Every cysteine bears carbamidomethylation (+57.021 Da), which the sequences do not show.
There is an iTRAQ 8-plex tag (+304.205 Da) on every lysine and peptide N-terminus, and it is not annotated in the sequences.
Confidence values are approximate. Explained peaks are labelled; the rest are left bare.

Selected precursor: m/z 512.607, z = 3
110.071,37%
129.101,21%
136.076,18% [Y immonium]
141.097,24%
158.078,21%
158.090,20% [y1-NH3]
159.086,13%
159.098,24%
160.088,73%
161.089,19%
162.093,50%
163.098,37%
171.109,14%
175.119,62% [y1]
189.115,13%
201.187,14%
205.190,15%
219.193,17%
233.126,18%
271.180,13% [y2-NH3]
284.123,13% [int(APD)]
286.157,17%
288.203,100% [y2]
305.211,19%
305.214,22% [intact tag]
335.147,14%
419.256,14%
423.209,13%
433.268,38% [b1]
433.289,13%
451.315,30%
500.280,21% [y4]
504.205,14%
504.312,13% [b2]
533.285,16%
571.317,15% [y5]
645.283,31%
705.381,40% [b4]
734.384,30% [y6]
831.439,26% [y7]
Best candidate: QASNPYAPDIR, confident, 99%
Modifications: only the fixed ones
Cleavages seen: 8 of 10
Protein match: C3H1-type domain-containing protein (HELZ2, A0ABI7WUP9)
Residues: 2568-2578
Taxon: Felis catus
Residues whose order the peaks leave open: S3-N4, P8-D9

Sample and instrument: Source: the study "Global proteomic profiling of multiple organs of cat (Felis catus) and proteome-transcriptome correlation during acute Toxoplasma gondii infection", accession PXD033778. Species: Felis catus. Tissue lysed in urea/thiourea, trypsin digestion, 8-plex iTRAQ labelling, SCX into 20 fractions, nanoLC on C18, TripleTOF 5600 data-dependent acquisition. Recorded for this sample: time: 7 days post-infection. The proteins were cleaved with trypsin. Acquired on TripleTOF 5600.